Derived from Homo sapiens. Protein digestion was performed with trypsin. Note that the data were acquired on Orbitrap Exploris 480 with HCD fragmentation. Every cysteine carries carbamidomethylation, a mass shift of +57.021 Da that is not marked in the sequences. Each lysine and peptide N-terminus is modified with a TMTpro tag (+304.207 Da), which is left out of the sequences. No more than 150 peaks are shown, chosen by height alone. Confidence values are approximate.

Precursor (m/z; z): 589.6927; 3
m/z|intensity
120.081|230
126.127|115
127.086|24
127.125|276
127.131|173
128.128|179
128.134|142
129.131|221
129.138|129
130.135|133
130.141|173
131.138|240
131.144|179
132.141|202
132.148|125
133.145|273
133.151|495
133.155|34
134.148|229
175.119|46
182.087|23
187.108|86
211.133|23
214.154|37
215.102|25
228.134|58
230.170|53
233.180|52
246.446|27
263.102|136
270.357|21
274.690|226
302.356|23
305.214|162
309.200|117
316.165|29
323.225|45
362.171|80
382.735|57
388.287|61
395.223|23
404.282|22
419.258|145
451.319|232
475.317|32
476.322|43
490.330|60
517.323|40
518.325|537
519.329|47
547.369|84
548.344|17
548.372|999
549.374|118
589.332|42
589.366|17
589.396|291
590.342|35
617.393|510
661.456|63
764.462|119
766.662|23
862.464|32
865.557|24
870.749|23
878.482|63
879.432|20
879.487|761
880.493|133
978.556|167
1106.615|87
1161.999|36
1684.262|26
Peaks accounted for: y1+ +K (451.32) | y2+ +P (548.37) | y2++ (274.69) | y3+ +I (661.46) | b1+ +N (419.26) | b2+ +V (518.33) | b3+ +V (617.39) | b4+ +F (764.46) | b5+ +D (879.49) | b6+ +V (978.56) | b7+ +Q (1106.62) | b5-NH3+ (862.46) | a2+ (490.33) | int(DV-CO) (187.11) | int(DV) (215.10) | int(VQ) (228.13) | int(FD) (263.10) | int(VFD) (362.17) | imm. F (120.08) | intact tag (305.21) | reporter ion (126.13) | reporter ion (127.13) | reporter ion (127.13) | reporter ion (128.13) | reporter ion (128.13) | reporter ion (129.13) | reporter ion (129.14) | reporter ion (130.14) | reporter ion (130.14) | reporter ion (131.14) | reporter ion (131.14) | reporter ion (132.14) | reporter ion (132.15) | reporter ion (133.15) | reporter ion (133.15) | reporter ion (133.16) | reporter ion (134.15) | b2+ M+1 (519.33) | y2+ M+1 (549.37) | b5+ M+1 (880.49)
Assignment: NVVFDVQIPK
Probability: 0.99
Close rivals: n/a
Chemical formula: C70[13C]14H137N15[15N]4O21 | Matched intensity: 85% | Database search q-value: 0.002 | Protein: Inter-alpha-trypsin inhibitor heavy chain H2 (ITIH2, P19823) | Precursor neutral mass: 1766.056 Da | Specificity: one end was not made by the enzyme